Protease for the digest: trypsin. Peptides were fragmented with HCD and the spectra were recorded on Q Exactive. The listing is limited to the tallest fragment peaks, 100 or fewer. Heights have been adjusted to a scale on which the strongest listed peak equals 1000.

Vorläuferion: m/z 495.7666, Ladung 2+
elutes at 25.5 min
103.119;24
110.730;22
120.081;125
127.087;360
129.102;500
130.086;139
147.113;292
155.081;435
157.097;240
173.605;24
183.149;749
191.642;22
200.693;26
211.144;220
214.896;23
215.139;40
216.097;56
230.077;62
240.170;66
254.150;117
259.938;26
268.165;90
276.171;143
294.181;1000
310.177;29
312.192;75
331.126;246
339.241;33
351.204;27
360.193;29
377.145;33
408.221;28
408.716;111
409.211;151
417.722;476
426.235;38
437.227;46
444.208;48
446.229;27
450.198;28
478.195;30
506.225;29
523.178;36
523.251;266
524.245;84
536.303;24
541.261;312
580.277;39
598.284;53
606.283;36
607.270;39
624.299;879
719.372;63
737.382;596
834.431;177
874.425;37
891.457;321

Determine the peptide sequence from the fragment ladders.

The precursor's neutral mass is 989.519 Da, given m/z 495.7666 and charge 2+.

Start at 19.018 (water plus a proton) and follow the y series from the C-terminus:
y1 147.113: +128.095 = K
y2 294.181: +147.068 = F
y3 409.211: +115.030 = D
y4 523.251: +114.040 = N
y5 624.299: +101.048 = T
y6 737.382: +113.083 = L/I
y7 834.431: +97.049 = P
y8 891.457: +57.026 = G
End of the y ladder to MH+: 99.07 = V

Start at 1.007 (a proton) and follow the b series from the N-terminus:
b 157.097: +156.090 = perhaps R, or G + V (order unknown)
b 254.150: +97.053 = P

With a calculated mass of 989.518 Da, VGPLTNDFK is the matched peptide. The masses do not tell L from I, so that choice is not read from the ladders.

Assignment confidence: near certain, 99%
Ion assignments: y2 294.181, y5 624.299, internal PL-CO 183.149, y6 737.382, a2 129.102, y7^2 417.722, internal GP 155.081, internal GP-CO 127.087, y8 891.457, internal PLTND 541.261, y1 147.113, y4 523.251, internal TND 331.126, b2 157.097, internal PL 211.144, y7 834.431, y3 409.211, y2-H2O 276.171, y1-NH3 130.086, imm(F) 120.081, b3 254.150, y7-H2O^2 408.716, internal GPL 268.165, internal PLT 312.192, y6-H2O 719.372, internal ND 230.077, internal TN 216.097, internal LTND 444.208, y8-H2O^2 437.227, internal LT 215.139, y5-NH3 607.270, internal PLTN 426.235, y8-NH3 874.425, y5-H2O 606.283, internal NDF 377.145, internal TNDF 478.195, y6-H2O^2 360.193, y4-NH3 506.225, y8^2 446.229